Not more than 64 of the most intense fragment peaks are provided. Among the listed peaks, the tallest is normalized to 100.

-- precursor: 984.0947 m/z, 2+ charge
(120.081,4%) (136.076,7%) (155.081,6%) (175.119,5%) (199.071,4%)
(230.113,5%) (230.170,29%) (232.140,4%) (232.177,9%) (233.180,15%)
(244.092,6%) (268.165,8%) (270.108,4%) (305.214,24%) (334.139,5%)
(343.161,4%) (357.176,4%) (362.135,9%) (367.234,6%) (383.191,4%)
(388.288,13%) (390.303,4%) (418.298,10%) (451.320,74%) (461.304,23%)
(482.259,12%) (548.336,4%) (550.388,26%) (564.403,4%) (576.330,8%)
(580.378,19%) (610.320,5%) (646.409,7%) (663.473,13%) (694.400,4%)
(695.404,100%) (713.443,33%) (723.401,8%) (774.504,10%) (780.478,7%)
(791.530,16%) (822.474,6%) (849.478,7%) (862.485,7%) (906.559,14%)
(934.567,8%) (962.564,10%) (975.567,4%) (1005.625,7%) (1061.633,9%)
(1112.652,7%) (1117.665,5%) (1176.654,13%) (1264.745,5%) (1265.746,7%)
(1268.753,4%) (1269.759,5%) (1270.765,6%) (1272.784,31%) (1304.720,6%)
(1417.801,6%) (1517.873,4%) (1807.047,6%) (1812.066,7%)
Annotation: 695.404 is b3; 451.320 is y1; 1272.784 is y9; 550.388 is y2; 305.214 is whole tag; 580.378 is b2; 791.530 is y4; 906.559 is y5; 663.473 is y3; 1176.654 is b8; 482.259 is internal PGLVD; 962.564 is b6; 774.504 is y4-NH3; 1061.633 is b7; 934.567 is a6; 268.165 is internal PGL; 849.478 is b5; 1005.625 is y6; 1304.720 is b9; 367.234 is internal PGLV; 155.081 is internal PG; 1417.801 is b10; 244.092 is internal DQ; 610.320 is internal PGLVDQ; 357.176 is internal DQL; 548.336 is internal K[+304.2071]D; 120.081 is immonium F; 343.161 is internal VDQ; 270.108 is internal DPG; 383.191 is internal DPGL
Best match: FK[+304.2071]DPGLVDQLVK[+304.2071] - firm
PTMs: a TMTpro tag on K2 and a TMTpro tag on K12 | Chemical formula: C79[13C]14H153N17[15N]4O24 | Monoisotopic mass: 1966.1748 Da | Precursor error: +0.0 ppm | Matched intensity: 62% | Bonds covered: 9 of 11 | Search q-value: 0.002 | Protein match: Serine--tRNA ligase, cytoplasmic (SARS1, P49591) | Location: 27-38 | Taxon: Homo sapiens | Neutral mass: 1966.175 Da

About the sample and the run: Sample from Homo sapiens. Conditions of this sample: strain: PC3; fraction: 12. The enzyme used for digestion was trypsin. Peptides were fragmented with HCD and the spectra were recorded on Q Exactive.